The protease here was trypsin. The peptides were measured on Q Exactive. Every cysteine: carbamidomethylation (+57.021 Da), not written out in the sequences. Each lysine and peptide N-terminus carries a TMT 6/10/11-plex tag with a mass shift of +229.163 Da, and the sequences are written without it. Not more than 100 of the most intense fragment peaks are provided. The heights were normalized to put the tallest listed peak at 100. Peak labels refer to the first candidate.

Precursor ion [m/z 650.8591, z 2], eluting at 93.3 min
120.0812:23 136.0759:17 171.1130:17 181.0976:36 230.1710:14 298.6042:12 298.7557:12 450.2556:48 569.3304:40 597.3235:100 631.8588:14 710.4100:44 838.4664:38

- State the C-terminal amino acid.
  F, phenylalanine.

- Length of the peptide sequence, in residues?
  9 residues long.

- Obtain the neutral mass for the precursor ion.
  The neutral mass is 1299.704 Da, from (m/z − 1.00728) × 2.

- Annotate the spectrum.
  {"b2": 450.2556, "b3": 597.3235, "b4": 710.4100, "b5": 838.4664, "a3": 569.3304, "imm F": 120.0812, "imm Y": 136.0759, "whole tag": 230.1710}

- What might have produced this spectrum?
  GYFIQPTVF, very strong

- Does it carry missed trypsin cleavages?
  None present.

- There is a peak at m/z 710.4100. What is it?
  Peak at m/z 710.4100, assigned b4: the first 4 residues (GYFI), charge 1+.

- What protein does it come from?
  aldehyde dehydrogenase (NAD(+)) (aldh2.1, Q7SXU3), residues 394 to 402; the same sequence is also encoded elsewhere (other genes: 1).

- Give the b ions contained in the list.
  b2, b3, b4 and b5.